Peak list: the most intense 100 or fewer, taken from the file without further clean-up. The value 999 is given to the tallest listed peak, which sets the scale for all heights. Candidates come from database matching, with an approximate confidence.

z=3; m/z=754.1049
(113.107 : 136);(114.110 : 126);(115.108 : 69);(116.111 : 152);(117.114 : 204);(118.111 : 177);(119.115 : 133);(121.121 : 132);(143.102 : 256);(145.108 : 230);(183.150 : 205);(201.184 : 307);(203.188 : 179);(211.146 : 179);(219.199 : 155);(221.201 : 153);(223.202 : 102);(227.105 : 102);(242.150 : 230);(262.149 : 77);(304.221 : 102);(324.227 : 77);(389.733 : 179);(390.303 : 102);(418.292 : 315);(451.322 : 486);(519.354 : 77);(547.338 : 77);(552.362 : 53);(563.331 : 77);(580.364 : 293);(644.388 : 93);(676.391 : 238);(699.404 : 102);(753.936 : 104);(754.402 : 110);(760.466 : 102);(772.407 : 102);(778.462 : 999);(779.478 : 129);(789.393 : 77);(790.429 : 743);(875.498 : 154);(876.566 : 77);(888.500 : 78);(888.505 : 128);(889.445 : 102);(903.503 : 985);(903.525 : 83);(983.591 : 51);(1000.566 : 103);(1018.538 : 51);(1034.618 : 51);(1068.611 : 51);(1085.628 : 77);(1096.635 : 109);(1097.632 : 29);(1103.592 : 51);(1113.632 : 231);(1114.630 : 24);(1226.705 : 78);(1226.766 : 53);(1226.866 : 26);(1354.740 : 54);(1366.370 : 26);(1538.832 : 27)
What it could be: {"[iTRAQ8plex]-LEENLPILQQPTEK[iTRAQ8plex]": 0.99}
Monoisotopic mass: 2259.2936 Da | Precursor error: -0.3 ppm | Bonds covered: 10 of 13 | Protein: Perilipin-3 (PLIN3, O60664) | Protein positions: 103-116 | Species: Homo sapiens | Order not fixed by the main ion series: L8-Q10, P11-T12
Interpreted peaks:
  113.107 reporter
  114.110 reporter
  115.108 reporter
  116.111 reporter
  117.114 reporter
  118.111 reporter
  119.115 reporter
  121.121 reporter
  183.150 internal-LP-CO
  211.146 internal-LP
  242.150 internal-LQ
  324.227 internal-LPI
  389.733 y(4)^2
  390.303 a(1)
  418.292 b(1)
  451.322 y(1)
  519.354 a(2)
  547.338 b(2)
  563.331 y(2)-NH3
  580.364 y(2)
  676.391 b(3)
  760.466 y(4)-H2O
  772.407 b(4)-H2O
  778.462 y(4)
  790.429 b(4)
  888.505 y(5)-H2O
  903.503 b(5)
  1000.566 b(6)
  1096.635 b(7)-NH3
  1097.632 b(7)-NH3+i
  1113.632 b(7)
  1114.630 b(7)+i

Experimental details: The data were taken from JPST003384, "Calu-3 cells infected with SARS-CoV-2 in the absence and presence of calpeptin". The sample under study is from Homo sapiens. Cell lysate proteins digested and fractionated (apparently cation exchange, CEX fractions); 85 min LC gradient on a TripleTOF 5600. Recorded for this sample: strain: Calu-3; material: cells. Protease used: trypsin. What were the spectra measured on? TripleTOF 5600.